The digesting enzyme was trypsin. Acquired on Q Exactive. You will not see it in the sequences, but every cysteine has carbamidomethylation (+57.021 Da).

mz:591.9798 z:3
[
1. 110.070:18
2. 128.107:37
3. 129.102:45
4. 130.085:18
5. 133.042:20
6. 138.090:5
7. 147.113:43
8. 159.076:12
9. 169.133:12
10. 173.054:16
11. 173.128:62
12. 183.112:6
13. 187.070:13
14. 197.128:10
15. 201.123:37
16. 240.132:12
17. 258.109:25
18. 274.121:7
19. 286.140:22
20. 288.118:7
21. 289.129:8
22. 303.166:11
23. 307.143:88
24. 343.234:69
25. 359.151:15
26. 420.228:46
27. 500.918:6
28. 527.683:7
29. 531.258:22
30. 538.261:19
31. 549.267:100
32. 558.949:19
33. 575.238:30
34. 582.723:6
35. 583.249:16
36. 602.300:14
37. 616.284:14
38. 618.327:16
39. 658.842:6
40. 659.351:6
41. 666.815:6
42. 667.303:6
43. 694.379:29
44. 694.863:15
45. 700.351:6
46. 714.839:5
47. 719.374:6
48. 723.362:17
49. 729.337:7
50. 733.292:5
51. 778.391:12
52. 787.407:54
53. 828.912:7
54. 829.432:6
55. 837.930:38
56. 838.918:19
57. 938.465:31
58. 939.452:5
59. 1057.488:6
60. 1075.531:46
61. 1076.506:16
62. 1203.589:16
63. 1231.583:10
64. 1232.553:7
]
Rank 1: VTGEAIKHSQGEGHPVK
Confidence: 90%
Modifications: none
Calculated monoisotopic mass: 1772.9169 Da
Error: +0.4 ppm
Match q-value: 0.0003
Marked peaks:
110.070  immonium H
129.102  y1-H2O
130.085  y1-NH3
147.113  y1
173.128  a2
183.112  b2-H2O
201.123  b2
240.132  b3-H2O
258.109  int. GEA
288.118  int. TGE
343.234  y3
538.261  y10++
694.379  y13++
778.391  y15-H2O++
787.407  y15++
837.930  y16++
938.465  y9
1075.531  y10